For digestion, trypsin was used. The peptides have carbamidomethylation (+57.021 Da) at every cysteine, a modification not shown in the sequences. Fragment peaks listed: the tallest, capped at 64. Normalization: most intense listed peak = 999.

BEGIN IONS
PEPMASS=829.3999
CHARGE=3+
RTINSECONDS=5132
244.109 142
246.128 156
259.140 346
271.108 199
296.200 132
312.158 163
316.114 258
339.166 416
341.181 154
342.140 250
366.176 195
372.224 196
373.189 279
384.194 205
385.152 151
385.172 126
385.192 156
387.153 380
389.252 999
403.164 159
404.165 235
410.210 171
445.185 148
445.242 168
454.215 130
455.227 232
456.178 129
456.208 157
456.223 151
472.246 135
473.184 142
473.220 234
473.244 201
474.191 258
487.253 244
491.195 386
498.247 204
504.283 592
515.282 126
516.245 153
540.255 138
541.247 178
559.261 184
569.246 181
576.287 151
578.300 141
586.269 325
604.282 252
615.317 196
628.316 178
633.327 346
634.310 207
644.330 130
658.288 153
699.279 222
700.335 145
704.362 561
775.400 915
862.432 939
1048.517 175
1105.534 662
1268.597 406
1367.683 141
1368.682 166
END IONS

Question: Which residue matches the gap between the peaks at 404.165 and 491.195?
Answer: The difference is 87.030, which corresponds to serine (S), residue mass 87.032.

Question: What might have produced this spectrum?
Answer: MASNSLLECLVYGWSAAEDITR
Posterior probability: 99%

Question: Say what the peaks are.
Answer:
* 244.11 = internal GW
* 259.14 = y(2)-NH3
* 316.11 = internal AED
* 372.22 = y(3)-NH3
* 387.15 = internal AAED
* 389.25 = y(3)
* 403.16 = internal LEC
* 404.17 = b(4)
* 473.18 = b(5)-H2O
* 487.25 = y(4)-NH3
* 491.20 = b(5)
* 504.28 = y(4)
* 516.25 = y(9)-NH3(2+)
* 576.29 = a(6)
* 586.27 = b(6)-H2O
* 604.28 = b(6)
* 615.32 = y(5)-H2O
* 633.33 = y(5)
* 700.34 = b(7)-NH3
* 704.36 = y(6)
* 775.40 = y(7)
* 862.43 = y(8)
* 1048.52 = y(9)
* 1105.53 = y(10)
* 1268.60 = y(11)
* 1367.68 = y(12)
* 1368.68 = y(12) iso1

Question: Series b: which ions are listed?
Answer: b4, b5 and b6.

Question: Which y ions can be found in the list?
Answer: y3, y4, y5, y6, y7, y8, y9, y10, y11 and y12.